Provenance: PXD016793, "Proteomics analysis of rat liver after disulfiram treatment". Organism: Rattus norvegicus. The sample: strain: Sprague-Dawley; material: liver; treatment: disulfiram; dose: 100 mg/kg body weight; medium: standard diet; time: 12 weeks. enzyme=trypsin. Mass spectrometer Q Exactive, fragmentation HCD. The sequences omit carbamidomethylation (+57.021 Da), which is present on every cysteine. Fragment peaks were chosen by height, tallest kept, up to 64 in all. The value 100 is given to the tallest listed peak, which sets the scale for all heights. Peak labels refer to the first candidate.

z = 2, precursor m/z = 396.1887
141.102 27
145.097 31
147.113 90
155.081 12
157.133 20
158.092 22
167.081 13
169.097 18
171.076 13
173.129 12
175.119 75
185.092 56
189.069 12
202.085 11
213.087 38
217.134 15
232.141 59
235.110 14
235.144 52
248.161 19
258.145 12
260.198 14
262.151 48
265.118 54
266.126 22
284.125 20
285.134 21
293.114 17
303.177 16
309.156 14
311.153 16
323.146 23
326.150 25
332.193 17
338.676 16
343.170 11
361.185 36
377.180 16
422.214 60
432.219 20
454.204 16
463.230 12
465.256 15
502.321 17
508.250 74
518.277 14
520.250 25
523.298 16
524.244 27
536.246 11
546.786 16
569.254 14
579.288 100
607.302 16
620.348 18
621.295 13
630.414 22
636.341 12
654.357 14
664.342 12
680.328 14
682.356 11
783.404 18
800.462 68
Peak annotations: 579.288 y5 | 175.119 y1 | 508.250 y4 | 232.141 y2 | 185.092 a2 | 213.087 b2 | 361.185 y3 | 158.092 y1-NH3 | 284.125 b3 | 338.676 y6++ | 343.170 y3-H2O
Rank 1: DPAFEGR
Posterior probability: 0.99
Theoretical neutral mass: 790.3610 Da
Share of listed intensity explained: 30%
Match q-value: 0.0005
Taxon: Rattus norvegicus